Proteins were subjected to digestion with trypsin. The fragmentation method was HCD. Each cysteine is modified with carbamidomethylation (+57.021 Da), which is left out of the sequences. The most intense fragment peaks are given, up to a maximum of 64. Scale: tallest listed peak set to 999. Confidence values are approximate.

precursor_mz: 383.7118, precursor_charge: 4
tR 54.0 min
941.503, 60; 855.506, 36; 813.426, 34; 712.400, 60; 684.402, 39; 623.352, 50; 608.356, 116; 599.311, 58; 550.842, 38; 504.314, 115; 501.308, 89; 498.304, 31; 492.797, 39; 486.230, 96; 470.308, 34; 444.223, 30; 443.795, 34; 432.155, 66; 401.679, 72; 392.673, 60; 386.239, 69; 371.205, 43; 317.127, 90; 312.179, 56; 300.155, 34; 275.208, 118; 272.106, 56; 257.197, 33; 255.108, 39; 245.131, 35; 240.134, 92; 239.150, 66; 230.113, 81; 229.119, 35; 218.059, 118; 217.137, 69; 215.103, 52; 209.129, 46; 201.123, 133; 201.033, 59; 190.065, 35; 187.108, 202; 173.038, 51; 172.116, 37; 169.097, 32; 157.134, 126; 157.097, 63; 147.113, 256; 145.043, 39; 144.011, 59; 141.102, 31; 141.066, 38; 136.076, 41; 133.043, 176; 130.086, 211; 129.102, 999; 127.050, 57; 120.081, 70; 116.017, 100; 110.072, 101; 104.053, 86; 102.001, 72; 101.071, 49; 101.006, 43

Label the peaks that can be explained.
- 101.071: imm(Q)
- 129.102: y1-H2O
- 130.086: y1-NH3
- 133.043: a1
- 147.113: y1
- 190.065: a2
- 218.059: b2
- 257.197: y2-H2O
- 275.208: y2
- 317.127: b3
- 371.205: internal VDR
- 386.239: y3-NH3
- 392.673: b7-H2O++
- 401.679: b7++
- 432.155: b4
- 443.795: y7++
- 486.230: internal DVDR
- 492.797: y8-NH3++
- 498.304: internal DRLI
- 501.308: y8++
- 504.314: y4
- 550.842: y9++
- 608.356: y10++

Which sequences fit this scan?
CGVDVDRLITQKK, probability 99%

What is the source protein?
Solute carrier family 26 member 6 (Slc26a6, Q8CIW6), residues 566 to 578.

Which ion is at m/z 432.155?
m/z 432.155 is labelled b4, which refers to the first 4 residues (CGVD), charge 1+.